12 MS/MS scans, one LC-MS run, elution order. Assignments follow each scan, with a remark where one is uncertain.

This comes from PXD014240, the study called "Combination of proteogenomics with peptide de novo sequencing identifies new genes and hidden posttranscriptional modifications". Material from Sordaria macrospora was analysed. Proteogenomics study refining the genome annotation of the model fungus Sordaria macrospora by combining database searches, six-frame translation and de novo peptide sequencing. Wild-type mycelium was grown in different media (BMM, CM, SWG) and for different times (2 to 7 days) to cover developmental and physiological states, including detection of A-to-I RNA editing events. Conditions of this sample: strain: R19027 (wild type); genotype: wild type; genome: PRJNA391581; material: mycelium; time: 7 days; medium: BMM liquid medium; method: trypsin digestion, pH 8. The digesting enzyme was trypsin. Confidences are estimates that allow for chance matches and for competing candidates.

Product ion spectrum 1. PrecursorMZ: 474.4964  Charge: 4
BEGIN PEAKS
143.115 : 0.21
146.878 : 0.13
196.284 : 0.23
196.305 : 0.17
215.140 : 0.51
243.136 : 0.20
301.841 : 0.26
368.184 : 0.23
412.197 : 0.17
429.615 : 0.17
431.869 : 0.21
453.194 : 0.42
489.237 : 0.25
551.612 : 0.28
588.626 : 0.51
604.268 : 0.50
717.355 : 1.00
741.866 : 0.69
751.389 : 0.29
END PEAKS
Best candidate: IEAVKEEHNKLDNNNK (0.90)
Molecular formula: C79H131N25O29
What each peak is: y4 at 489.237; y5 at 604.268; y6 at 717.355; y12++ at 741.866; y14+++ at 551.612; b2 at 243.136; a2 at 215.140

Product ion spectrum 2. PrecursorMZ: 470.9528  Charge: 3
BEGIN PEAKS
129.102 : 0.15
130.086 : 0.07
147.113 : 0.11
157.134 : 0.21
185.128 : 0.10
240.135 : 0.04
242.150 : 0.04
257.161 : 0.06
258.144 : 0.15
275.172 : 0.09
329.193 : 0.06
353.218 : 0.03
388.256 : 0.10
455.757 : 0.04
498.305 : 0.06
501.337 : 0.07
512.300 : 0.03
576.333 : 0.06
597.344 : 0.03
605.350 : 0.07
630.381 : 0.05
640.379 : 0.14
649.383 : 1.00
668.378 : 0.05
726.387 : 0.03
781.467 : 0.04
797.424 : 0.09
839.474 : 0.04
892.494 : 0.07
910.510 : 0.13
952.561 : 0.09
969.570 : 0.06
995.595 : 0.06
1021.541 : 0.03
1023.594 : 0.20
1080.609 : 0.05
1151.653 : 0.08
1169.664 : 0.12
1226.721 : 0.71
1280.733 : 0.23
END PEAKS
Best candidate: IATRPNKEILQK (0.99)
Molecular formula: C62H111N19O18
What each peak is: y1 at 147.113; y2 at 275.172; y3 at 388.256; y4 at 501.337; y5 at 630.381; y8 at 969.570; y10 at 1226.721; y11++ at 649.383; b2 at 185.128; b7 at 781.467; b8 at 910.510; b8++ at 455.757; b9 at 1023.594; b9++ at 512.300; y1-H2O at 129.102; y1-NH3 at 130.086; y2-H2O at 257.161; y2-NH3 at 258.144; y10-NH3++ at 605.350; y11-NH3 at 1280.733; y11-H2O++ at 640.379; b8-H2O at 892.494; a2 at 157.134; a9 at 995.595; internal LQ at 242.150; internal ATR at 329.193

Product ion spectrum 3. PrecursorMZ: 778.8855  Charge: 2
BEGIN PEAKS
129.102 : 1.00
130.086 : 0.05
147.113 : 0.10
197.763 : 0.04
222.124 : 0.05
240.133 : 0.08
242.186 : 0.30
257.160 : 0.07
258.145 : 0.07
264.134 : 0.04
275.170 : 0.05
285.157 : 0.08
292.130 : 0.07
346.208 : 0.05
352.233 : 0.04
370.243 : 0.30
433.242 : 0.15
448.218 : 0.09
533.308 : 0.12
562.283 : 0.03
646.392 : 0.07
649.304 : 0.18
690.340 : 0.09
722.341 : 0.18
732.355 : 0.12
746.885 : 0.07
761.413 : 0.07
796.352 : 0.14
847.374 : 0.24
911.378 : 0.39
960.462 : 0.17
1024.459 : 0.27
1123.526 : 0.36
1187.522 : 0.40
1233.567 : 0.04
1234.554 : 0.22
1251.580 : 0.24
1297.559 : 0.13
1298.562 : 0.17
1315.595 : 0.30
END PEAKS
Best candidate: IKQYIDM(ox)SESAQK (0.99)
Molecular formula: C66H109N17O24S
What each peak is: y1 at 147.113; y2 at 275.170; y3 at 346.208; y4 at 433.242; y5 at 562.283; y7 at 796.352; y8 at 911.378; y9 at 1024.459; y10 at 1187.522; y11 at 1315.595; y12++ at 722.341; b2 at 242.186; b3 at 370.243; b4 at 533.308; b5 at 646.392; b6 at 761.413; y1-H2O at 129.102; y1-NH3 at 130.086; y2-H2O at 257.160; y2-NH3 at 258.145; y7-CH4SO at 732.355; y8-CH4SO at 847.374; y9-CH4SO at 960.462; y10-CH4SO at 1123.526; y11-CH4SO at 1251.580; y11-H2O at 1297.559; y11-NH3 at 1298.562; y12-CH4SO++ at 690.340; b3-H2O at 352.233; prec-CH4SO++ at 746.885; internal QY-CO at 264.134; internal QY at 292.130

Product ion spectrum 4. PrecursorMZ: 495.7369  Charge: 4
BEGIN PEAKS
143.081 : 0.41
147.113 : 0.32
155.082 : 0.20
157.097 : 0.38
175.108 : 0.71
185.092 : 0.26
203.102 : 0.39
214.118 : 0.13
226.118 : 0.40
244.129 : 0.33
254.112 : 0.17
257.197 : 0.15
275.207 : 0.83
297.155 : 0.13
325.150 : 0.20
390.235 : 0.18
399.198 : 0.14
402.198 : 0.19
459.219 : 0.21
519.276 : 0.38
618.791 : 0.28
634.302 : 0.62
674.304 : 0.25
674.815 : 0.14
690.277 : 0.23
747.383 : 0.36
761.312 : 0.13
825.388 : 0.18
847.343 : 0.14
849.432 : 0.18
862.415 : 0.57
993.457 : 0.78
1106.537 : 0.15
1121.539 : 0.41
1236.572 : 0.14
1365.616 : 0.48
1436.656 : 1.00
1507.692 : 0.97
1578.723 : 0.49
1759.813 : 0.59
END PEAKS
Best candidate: TTQAAAAEDKMDIDEDKK (0.99)
Molecular formula: C80H134N22O34S
What each peak is: y1 at 147.113; y2 at 275.207; y3 at 390.235; y4 at 519.276; y5 at 634.302; y6 at 747.383; y7 at 862.415; y8 at 993.457; y9 at 1121.539; y10 at 1236.572; y10++ at 618.791; y11 at 1365.616; y12 at 1436.656; y13 at 1507.692; y14 at 1578.723; y15++ at 825.388; b2 at 203.102; b4 at 402.198; y2-H2O at 257.197; y11-H2O++ at 674.304; y16-H2O at 1759.813; b2-H2O at 185.092; a2 at 175.108; internal AA at 143.081; internal AAA at 214.118; internal DK at 244.129

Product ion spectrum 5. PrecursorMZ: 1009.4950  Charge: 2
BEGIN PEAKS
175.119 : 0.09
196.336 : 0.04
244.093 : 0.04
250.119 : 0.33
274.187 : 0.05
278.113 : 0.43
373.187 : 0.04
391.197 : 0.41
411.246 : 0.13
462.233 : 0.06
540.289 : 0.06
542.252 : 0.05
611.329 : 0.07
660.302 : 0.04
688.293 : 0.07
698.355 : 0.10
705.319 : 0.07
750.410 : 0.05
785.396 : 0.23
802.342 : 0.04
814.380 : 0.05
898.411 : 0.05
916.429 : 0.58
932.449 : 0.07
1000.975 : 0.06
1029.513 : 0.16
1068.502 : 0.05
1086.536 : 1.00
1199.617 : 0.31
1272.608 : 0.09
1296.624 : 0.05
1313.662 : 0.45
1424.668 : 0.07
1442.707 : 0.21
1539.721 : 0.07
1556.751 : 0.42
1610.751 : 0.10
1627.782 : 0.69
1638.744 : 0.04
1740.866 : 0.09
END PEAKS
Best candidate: NYIANENLGIMSSAEHVR (0.99)
Molecular formula: C85H136N26O29S
What each peak is: y1 at 175.119; y2 at 274.187; y3 at 411.246; y4 at 540.289; y5 at 611.329; y6 at 698.355; y7 at 785.396; y8 at 916.429; y9 at 1029.513; y10 at 1086.536; y11 at 1199.617; y12 at 1313.662; y13 at 1442.707; y14 at 1556.751; y15 at 1627.782; y16 at 1740.866; b2 at 278.113; b3 at 391.197; b4 at 462.233; b6 at 705.319; b8 at 932.449; y8-H2O at 898.411; y12-NH3 at 1296.624; y14-NH3 at 1539.721; y15-NH3 at 1610.751; b3-H2O at 373.187; b6-NH3 at 688.293; b7-NH3 at 802.342; a2 at 250.119; prec-NH3++ at 1000.975; internal NE at 244.093

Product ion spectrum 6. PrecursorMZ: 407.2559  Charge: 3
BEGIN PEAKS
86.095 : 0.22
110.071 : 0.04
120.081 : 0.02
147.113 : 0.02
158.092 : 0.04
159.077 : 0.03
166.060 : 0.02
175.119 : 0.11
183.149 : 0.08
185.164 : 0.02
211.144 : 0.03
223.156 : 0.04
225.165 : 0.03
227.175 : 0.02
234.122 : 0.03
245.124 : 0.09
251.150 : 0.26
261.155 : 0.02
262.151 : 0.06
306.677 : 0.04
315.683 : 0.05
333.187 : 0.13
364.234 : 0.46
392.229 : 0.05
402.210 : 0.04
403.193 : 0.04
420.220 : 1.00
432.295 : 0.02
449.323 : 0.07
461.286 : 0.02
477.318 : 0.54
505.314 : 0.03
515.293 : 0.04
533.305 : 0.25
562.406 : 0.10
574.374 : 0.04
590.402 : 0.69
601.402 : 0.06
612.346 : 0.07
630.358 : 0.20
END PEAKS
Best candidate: LHIILPLSASR (0.99)
Molecular formula: C56H98N16O14
What each peak is: y1 at 175.119; y2 at 262.151; y3 at 333.187; y4 at 420.220; y5 at 533.305; y6 at 630.358; y6++ at 315.683; b2 at 251.150; b3 at 364.234; b4 at 477.318; b5 at 590.402; y1-NH3 at 158.092; y2-NH3 at 245.124; y4-H2O at 402.210; y4-NH3 at 403.193; y5-H2O at 515.293; y6-H2O at 612.346; y6-H2O++ at 306.677; a2 at 223.156; a4 at 449.323; a5 at 562.406; internal SA at 159.077; internal LP-CO at 183.149; internal LP at 211.144; internal II at 227.175; Imm-L/I at 86.095; Imm-H at 110.071

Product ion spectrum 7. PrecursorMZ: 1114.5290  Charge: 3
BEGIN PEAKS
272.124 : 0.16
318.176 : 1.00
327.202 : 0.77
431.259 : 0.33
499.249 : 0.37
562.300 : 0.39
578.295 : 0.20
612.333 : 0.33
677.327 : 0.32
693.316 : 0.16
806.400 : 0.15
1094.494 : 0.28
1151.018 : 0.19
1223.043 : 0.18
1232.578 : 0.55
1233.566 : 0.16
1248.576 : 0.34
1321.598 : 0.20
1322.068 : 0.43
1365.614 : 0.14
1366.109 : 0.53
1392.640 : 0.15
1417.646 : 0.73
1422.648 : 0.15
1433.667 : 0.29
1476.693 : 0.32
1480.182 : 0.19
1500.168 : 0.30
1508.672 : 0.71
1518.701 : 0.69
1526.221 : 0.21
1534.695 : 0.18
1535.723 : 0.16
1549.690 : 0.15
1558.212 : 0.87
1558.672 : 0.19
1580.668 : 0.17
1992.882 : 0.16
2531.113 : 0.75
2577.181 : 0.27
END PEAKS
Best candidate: NIVGDLAQSGSIGHNNMVTGQGEQQLDM(ox)INGK (0.60); NIVGDLAQSGSIGHNNM(ox)VTGQGEQQLDMINGK (0.30)
What each peak is for the first candidate: y3 at 318.176; y4 at 431.259; y5 at 578.295; y6 at 693.316; y7 at 806.400; y11 at 1248.576; y13 at 1433.667; y14 at 1534.695; y18 at 1992.882; y24 at 2531.113; y26++ at 1365.614; b3 at 327.202; b5 at 499.249; b6 at 612.333; y25-NH3++ at 1321.598; internal VGD at 272.124

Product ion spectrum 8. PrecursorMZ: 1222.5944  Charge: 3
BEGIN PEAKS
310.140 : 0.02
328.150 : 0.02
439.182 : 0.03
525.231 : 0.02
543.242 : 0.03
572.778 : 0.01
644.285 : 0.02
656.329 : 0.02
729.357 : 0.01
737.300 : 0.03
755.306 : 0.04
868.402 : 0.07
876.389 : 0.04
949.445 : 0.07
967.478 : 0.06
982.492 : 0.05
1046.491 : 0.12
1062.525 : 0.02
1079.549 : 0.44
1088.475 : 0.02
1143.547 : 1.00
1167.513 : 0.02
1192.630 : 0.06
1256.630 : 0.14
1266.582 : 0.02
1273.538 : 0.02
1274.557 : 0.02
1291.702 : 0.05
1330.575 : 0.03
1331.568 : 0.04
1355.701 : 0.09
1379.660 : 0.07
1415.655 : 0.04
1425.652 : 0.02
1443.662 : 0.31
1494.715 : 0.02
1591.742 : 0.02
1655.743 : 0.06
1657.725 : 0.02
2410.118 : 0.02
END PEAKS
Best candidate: LYSLHDM(ox)PDNAGIPDPETSQIVLPPPM(ox)NLSSER (0.90)
Molecular formula: C158H249N41O55S2
What each peak is: y8 at 949.445; y9 at 1046.491; y10 at 1143.547; y11 at 1256.630; y12 at 1355.701; b6 at 729.357; b7 at 876.389; b9 at 1088.475; b11 at 1273.538; b12 at 1330.575; b13 at 1443.662; b15 at 1655.743; b22 at 2410.118; y9-CH4SO at 982.492; y10-CH4SO at 1079.549; y11-CH4SO at 1192.630; y12-CH4SO at 1291.702; b12-CH4SO at 1266.582; b13-CH4SO at 1379.660; b13-H2O at 1425.652; b15-CH4SO at 1591.742; a13 at 1415.655; internal PDP at 310.140; internal PET at 328.150; internal PDPE at 439.182; internal PETSQ at 543.242; internal PETSQI at 656.329; b12 iso1 at 1331.568

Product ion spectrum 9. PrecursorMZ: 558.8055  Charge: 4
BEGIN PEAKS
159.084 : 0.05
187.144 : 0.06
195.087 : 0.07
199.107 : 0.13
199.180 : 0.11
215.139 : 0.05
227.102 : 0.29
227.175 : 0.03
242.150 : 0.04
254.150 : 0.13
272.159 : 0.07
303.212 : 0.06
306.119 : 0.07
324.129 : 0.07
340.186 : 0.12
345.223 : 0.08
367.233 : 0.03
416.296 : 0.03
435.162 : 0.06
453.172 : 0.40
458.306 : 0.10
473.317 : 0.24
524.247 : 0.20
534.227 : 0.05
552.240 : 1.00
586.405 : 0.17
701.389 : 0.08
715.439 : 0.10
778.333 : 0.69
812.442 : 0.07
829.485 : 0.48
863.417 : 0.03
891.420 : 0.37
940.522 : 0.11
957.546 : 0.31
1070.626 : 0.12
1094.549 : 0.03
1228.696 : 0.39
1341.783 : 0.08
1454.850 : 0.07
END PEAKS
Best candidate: HGEEVPELLGTIQNELGIRK (0.99)
Molecular formula: C97H162N28O32
What each peak is: y2 at 303.212; y3 at 416.296; y4 at 473.317; y5 at 586.405; y6 at 715.439; y7 at 829.485; y8 at 957.546; y9 at 1070.626; y11 at 1228.696; y12 at 1341.783; y13 at 1454.850; b2 at 195.087; b3 at 324.129; b4 at 453.172; b5 at 552.240; b7 at 778.333; b8 at 891.420; y8-NH3 at 940.522; b3-H2O at 306.119; b4-H2O at 435.162; b5-H2O at 534.227; a5 at 524.247; a8 at 863.417; internal TI-CO at 187.144; internal PE-CO at 199.107; internal LL-CO at 199.180; internal TI at 215.139; internal PE at 227.102; internal LL at 227.175; internal IQ at 242.150; internal LGT-H2O at 254.150; internal LGT at 272.159; internal PEL at 340.186

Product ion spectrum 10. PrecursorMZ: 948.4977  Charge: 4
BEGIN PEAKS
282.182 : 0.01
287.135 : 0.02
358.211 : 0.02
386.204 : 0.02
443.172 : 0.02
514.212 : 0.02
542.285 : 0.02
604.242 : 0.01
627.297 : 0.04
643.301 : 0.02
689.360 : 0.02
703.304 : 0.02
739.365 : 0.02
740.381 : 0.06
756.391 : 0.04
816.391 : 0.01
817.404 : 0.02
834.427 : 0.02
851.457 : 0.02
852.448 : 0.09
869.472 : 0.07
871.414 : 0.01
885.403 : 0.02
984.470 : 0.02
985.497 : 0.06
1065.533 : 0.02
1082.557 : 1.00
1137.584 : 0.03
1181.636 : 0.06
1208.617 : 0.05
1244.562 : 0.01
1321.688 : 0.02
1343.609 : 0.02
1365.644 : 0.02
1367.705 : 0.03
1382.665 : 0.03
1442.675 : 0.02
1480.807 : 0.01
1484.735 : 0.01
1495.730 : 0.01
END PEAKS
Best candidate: ATNVGAELLPTDEALITQC(cam)DVVLSVVPPAQAAATAER (0.90)
Molecular formula: C163H272N44O57S
What each peak is: y7 at 689.360; y8 at 817.404; y10 at 985.497; y11 at 1082.557; y12 at 1181.636; y14 at 1367.705; y15 at 1480.807; b3 at 287.135; b4 at 386.204; b7 at 643.301; b8 at 756.391; b9 at 869.472; b14 at 1382.665; y9-NH3 at 871.414; y11-NH3 at 1065.533; b8-NH3 at 739.365; b9-H2O at 851.457; b9-NH3 at 852.448; b14-NH3 at 1365.644; a4 at 358.211; internal PTDEA at 514.212; internal PTDEAL at 627.297

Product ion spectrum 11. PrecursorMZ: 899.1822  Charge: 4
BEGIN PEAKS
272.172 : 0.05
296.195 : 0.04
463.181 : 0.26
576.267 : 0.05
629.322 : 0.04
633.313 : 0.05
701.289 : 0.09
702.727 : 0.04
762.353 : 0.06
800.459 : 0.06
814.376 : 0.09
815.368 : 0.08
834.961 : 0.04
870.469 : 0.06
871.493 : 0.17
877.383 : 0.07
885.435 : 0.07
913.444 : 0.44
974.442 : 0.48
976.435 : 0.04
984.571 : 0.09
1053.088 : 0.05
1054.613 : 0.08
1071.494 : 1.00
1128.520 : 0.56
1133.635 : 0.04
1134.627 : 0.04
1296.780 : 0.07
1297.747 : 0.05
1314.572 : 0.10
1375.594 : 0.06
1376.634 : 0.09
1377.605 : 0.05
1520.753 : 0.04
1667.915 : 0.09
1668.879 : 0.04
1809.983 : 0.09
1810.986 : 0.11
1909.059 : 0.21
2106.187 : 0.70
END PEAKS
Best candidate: VTQQTAMTFDAAATFFHLANIWGPPDEETQQK (0.90)
Molecular formula: C161H237N41O51S
What each peak is: y5 at 633.313; y6 at 762.353; y7 at 877.383; y8 at 974.442; y9 at 1071.494; y10 at 1128.520; y11 at 1314.572; b6 at 629.322

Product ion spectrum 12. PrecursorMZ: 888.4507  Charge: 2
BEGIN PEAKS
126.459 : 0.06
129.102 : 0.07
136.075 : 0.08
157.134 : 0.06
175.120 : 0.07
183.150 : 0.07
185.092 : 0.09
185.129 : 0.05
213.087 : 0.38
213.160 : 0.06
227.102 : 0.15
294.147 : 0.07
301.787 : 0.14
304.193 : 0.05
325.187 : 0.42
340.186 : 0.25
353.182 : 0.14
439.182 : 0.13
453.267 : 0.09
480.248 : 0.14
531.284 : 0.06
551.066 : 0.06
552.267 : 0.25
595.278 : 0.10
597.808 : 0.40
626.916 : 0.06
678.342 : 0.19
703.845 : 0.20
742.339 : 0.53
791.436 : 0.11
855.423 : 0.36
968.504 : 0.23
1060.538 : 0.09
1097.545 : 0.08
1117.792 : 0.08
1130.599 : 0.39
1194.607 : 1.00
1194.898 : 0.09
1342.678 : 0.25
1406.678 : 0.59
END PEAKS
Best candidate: QGALPDPELIFDSVM(ox)K (0.99)
Molecular formula: C79H126N18O26S
What each peak is: y2 at 294.147; y4 at 480.248; y5 at 595.278; y6 at 742.339; y7 at 855.423; y8 at 968.504; y9 at 1097.545; y10 at 1194.607; y10++ at 597.808; y12 at 1406.678; y12++ at 703.845; y1-H2O at 129.102; y6-CH4SO at 678.342; y10-CH4SO at 1130.599; y12-CH4SO at 1342.678; b4-NH3 at 353.182; internal AL-CO at 157.134; internal PD-CO at 185.092; internal AL at 185.129; internal PD at 213.087; internal PE at 227.102; internal PEL at 340.186; internal PDPE at 439.182; internal PELI at 453.267; internal PDPEL at 552.267